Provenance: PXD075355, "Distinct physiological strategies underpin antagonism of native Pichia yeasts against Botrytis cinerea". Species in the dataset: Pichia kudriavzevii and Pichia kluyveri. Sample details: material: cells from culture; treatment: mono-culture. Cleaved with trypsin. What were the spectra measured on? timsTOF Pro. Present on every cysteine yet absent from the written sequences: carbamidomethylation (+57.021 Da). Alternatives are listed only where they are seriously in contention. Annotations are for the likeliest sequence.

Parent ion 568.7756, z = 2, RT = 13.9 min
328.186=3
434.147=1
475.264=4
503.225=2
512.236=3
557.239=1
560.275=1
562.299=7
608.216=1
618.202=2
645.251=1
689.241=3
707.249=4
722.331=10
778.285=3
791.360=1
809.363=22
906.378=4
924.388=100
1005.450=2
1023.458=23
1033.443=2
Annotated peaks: 475.264 is y4, 562.299 is y5 +S, 722.331 is y6 +C, 809.363 is y7 +S, 924.388 is y8 +D, 1023.458 is y9 +V, 512.236 is y9(2+), 328.186 is b3 +IVD, 791.360 is y7-H2O, 906.378 is y8-H2O, 1005.450 is y9-H2O, 503.225 is y9-H2O(2+), 557.239 is b5-H2O, 434.147 is int. CSW
First choice: IVDSCSWAAK [0.99]
Modifications: only the fixed ones; Mass error: +3.0 ppm; Neutral mass: 1135.537 Da; Order not fixed by the main ion series: W7-K10